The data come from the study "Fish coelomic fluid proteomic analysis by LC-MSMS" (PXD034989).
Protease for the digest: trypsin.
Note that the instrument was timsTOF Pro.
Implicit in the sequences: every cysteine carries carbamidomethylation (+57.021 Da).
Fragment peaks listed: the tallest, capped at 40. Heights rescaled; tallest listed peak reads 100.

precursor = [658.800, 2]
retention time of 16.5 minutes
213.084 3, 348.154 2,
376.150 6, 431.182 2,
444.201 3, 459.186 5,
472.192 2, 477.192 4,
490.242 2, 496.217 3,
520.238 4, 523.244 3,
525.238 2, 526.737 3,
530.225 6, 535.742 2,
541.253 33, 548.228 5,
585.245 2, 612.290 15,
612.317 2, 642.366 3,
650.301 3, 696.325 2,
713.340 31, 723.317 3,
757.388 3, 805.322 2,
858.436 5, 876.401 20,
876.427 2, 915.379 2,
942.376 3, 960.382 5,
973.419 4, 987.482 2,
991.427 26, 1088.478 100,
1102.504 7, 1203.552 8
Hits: {"EVPDYTAPCHK": "firm"}
Molecular formula: C57H85N15O19S | Calculated monoisotopic mass: 1315.5867 Da | Backbone bonds with an ion: 7 of 10 | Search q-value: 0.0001 | Precursor neutral mass: 1315.585 Da | Order not fixed by the main ion series: E1-V2, C9-K11
What each peak is: {"213.084": "internal-PD", "376.150": "internal-PDY", "444.201": "y3+", "496.217": "y8++", "523.244": "y4-H2O+", "535.742": "y9-H2O++", "541.253": "y4+", "612.290": "y5+", "713.340": "y6+", "876.401": "y7+", "973.419": "y8-H2O+", "991.427": "y8+", "1088.478": "y9+"}